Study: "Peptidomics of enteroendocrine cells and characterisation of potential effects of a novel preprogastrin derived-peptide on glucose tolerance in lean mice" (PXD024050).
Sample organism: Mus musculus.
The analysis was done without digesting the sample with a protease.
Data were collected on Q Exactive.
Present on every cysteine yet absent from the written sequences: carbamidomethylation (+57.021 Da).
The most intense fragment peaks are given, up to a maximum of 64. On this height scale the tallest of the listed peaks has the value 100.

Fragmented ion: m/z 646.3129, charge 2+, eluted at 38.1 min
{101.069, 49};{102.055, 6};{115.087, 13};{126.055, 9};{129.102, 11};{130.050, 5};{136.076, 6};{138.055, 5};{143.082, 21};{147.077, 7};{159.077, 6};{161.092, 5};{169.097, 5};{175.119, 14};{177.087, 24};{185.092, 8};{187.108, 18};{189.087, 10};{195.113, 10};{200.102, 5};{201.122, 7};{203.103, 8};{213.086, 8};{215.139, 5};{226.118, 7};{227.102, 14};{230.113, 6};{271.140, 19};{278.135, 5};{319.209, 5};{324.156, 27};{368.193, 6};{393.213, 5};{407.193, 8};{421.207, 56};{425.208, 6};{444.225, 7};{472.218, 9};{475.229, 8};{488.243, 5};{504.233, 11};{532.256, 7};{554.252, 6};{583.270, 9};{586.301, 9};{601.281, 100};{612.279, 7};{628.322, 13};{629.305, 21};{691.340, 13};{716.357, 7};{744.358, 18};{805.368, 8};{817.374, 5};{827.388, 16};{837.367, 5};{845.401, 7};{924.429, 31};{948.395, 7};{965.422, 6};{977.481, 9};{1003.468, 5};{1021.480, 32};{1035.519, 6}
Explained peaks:
177.087 y2 +SA
278.135 y3 +T
504.233 y5 +PE
601.281 y6 +P
924.429 y9 +PPE
1021.480 y10 +P
143.082 b2 +AA
271.140 b3 +Q
368.193 b4 +P
691.340 b7 +PPE
159.077 y2-H2O
583.270 y6-H2O
1003.468 y10-H2O
115.087 a2
324.156 int(PPE)
421.207 int(PPPE)
101.069 imm. Q
102.055 imm. E
Match: AAQPPPEPPETSA
P(correct): 99%
Molecular formula: C56H86N14O21; Theoretical neutral mass: 1290.6092 Da; Cleavages seen: 7 of 12; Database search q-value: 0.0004; Neutral mass: 1290.611 Da; Order not shown by the fragments: P5-E7, P9-E10, S12-A13